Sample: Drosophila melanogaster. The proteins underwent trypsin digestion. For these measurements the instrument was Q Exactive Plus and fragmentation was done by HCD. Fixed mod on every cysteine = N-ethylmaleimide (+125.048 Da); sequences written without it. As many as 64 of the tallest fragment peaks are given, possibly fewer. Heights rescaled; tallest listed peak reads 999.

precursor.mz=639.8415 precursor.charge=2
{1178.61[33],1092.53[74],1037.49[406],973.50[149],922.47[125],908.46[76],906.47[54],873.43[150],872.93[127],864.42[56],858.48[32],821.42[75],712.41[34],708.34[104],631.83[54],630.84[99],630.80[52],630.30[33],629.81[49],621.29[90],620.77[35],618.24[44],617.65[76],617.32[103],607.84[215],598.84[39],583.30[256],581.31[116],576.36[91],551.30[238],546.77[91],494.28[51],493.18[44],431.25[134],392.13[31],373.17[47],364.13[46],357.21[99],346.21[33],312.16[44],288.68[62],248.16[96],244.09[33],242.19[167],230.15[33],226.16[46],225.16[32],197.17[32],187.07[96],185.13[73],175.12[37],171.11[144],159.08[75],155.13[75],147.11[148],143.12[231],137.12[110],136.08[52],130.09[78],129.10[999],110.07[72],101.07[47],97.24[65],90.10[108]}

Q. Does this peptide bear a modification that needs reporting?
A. Yes. Modification list: oxidation on M8.

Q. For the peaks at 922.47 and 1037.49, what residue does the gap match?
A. The peaks are 115.02 apart, matching aspartate (D) with residue mass 115.03.

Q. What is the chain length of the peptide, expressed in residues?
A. Length: 11 residues.

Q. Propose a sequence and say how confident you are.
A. {"LKDTLNTM[+15.9949]AQK": "99%"}

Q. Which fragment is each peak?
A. immonium Q 101.07, y1-H2O 129.10, y1-NH3 130.09, y1 147.11, b2-NH3 225.16, b2 242.19, y3 346.21, b3 357.21, y10-CH4SO++ 551.30, y10++ 583.30, p-CH4SO++ 607.84, p-H2O++ 630.84, y6 708.34, y7 821.42, y8-CH4SO 858.48, y8 922.47, y9-CH4SO 973.50, y9 1037.49

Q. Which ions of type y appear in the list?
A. y1, y3, y6, y7, y8, y9 and y10.

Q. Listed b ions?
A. b2 and b3.